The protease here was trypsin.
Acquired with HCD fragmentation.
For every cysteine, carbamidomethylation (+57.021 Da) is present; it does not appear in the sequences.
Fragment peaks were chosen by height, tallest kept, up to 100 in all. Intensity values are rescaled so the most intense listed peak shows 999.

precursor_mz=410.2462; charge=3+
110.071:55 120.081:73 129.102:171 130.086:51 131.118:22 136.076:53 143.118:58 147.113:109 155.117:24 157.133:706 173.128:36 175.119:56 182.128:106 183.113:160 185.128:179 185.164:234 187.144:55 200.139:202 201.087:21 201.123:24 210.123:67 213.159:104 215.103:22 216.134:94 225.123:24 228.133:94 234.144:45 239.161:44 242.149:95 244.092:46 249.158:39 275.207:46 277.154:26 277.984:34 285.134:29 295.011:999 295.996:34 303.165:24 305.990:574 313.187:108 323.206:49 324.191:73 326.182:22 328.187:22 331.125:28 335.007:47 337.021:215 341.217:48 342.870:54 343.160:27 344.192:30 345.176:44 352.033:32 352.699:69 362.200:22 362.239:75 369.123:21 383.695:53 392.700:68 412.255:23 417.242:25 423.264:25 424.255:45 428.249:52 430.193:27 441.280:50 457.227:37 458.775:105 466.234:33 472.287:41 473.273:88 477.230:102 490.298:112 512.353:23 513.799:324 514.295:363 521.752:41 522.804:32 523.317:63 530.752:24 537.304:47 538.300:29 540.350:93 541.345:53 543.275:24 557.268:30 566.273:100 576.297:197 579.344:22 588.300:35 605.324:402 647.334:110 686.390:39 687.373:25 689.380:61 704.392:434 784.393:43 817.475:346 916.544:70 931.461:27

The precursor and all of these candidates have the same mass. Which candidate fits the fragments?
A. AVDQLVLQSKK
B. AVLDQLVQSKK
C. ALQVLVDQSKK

C fits best. Number of matched b and y ions: 5 for A, 6 for B and 16 for C.

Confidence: secure, 99%
Fragment matches:
y1 147.11
y2 275.21
y3 362.24
y4 490.30
y5 605.32
y5^2 303.17
y6 704.39
y6^2 352.70
y7 817.48
y8 916.54
y8^2 458.78
y9^2 522.80
y10^2 579.34
b2 185.13
b3 313.19
b4 412.26
y1-H2O 129.10
y1-NH3 130.09
y4-H2O 472.29
y4-NH3 473.27
y5-NH3 588.30
y9-H2O^2 513.80
y9-NH3^2 514.30
a2 157.13
internal QSK-H2O 326.18
internal LVD 328.19
internal DQS 331.13
internal LQV 341.22
internal VDQ 343.16
internal QSK 344.19
internal VDQS 430.19